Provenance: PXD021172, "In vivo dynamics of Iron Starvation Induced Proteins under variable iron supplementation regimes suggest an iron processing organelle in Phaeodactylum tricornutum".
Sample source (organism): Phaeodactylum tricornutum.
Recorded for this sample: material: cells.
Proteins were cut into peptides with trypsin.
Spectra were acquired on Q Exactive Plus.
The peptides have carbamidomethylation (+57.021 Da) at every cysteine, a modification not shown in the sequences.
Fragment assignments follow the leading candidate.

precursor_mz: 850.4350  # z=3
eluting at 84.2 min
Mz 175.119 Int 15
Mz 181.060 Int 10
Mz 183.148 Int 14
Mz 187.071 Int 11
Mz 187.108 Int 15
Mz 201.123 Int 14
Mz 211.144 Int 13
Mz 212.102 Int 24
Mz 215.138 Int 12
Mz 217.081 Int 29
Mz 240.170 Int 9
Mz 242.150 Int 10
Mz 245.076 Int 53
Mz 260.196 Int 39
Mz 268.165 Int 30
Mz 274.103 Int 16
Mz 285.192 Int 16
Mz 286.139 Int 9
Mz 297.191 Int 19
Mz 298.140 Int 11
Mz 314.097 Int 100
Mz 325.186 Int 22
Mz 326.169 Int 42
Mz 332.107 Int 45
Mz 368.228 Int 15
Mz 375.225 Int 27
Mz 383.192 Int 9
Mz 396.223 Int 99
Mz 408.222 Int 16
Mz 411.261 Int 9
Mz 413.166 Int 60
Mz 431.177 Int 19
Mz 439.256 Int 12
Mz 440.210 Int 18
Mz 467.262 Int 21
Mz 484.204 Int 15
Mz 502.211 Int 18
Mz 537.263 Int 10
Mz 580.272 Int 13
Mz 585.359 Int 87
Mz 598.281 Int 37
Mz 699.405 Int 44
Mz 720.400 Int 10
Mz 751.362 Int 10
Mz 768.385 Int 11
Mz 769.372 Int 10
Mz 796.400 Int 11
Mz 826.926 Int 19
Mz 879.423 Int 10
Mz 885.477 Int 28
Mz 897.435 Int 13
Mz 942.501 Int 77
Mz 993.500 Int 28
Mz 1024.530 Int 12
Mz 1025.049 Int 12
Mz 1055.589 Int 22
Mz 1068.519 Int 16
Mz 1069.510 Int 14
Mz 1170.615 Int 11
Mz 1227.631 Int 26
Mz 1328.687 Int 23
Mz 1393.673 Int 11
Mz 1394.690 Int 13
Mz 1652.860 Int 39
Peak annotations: y2 +IK (260.196), y3 +D (375.225), y5 +PL (585.359), y6 +N (699.405), y7 +W (885.477), y8 +G (942.501), y9 +L (1055.589), y10 +D (1170.615), y11 +G (1227.631), y12 +T (1328.687), y16 (1652.860), y16 2+ (826.926), y20 2+ (1024.530), b2 +DE (245.076), b3 +S (332.107), b4 +V (431.177), b5 +A (502.211), b8 +PGL (769.372), b9 +Q (897.435), b3-H2O (314.097), b4-H2O (413.166), b5-H2O (484.204), b8-H2O (751.362), b9-H2O (879.423), a2 (217.081), int. PL-CO (183.148), int. SV (187.108), int. PL (211.144), int. NP (212.102), int. LT (215.138), int. LQ (242.150), int. VAP (268.165), int. TGD (274.103), int. GDL (286.139), int. NPL (325.186), int. PLD (326.169), int. PGLQ (396.223), int. PLDI (439.256), int. NPLD (440.210)
Leading candidate: DESVAPGLQPGGLTGDLGWNPLDIK
Posterior probability: 99%
Modifications: none; Calculated mass: 2548.2809 Da; Bonds covered: 16 of 24; Source protein: Uncharacterized protein (PTTT1_LOCUS32895, A0A8J9X8U2); Neutral mass: 2548.283 Da